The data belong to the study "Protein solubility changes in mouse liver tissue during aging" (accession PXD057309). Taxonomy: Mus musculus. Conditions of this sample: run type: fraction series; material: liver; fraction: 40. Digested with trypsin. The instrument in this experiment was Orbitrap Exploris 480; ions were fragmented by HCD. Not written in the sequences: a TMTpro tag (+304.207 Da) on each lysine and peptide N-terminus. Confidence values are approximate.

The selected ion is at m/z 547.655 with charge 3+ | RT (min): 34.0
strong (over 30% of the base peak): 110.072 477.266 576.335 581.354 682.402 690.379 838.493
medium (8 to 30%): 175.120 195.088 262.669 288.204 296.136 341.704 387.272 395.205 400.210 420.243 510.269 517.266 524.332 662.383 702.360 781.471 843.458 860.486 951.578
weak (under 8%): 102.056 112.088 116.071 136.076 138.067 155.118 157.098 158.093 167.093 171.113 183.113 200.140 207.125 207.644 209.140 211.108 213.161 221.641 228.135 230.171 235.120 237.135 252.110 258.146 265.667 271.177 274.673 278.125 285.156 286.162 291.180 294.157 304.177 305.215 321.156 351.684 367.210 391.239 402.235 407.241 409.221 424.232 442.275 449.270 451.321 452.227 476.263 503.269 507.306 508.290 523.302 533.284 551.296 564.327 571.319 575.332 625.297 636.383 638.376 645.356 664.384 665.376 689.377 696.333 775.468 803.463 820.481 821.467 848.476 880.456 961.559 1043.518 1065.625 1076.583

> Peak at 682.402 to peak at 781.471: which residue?
The two peaks differ by 99.069; this matches valine (V), residue mass 99.068.

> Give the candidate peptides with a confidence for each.
1. DGVNLGVTGHVLR | 0.99

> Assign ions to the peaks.
- 110.072: H immonium
- 112.088: R-NH3 immonium
- 157.098: int(GV)
- 158.093: y1-NH3
- 167.093: int(GH-CO)
- 171.113: int(LG)
- 175.120: y1
- 195.088: int(GH)
- 200.140: int(NL-CO)
- 209.140: int(HV-CO)
- 213.161: int(VL)
- 228.135: int(NL)
- 237.135: int(HV)
- 258.146: int(GVT)
- 262.669: y4(2+)
- 271.177: y2-NH3
- 278.125: int(TGH-H2O)
- 285.156: int(NLG)
- 288.204: y2
- 291.180: y5(2+)
- 294.157: int(GHV)
- 296.136: int(TGH)
- 305.215: whole tag
- 341.704: y6(2+)
- 387.272: y3
- 391.239: y7(2+)
- 395.205: int(VTGH)
- 407.241: int(GHVL)
- 420.243: b1
- 449.270: a2
- 477.266: b2
- 507.306: y4-NH3
- 524.332: y4
- 564.327: y5-NH3
- 576.335: b3
- 581.354: y5
- 662.383: a4
- 665.376: y6-NH3
- 682.402: y6
- 690.379: b4
- 775.468: a5
- 781.471: y7
- 803.463: b5
- 820.481: y8-H2O
- 821.467: y8-NH3
- 838.493: y8
- 843.458: b6-NH3
- 860.486: b6
- 951.578: y9
- 1065.625: y10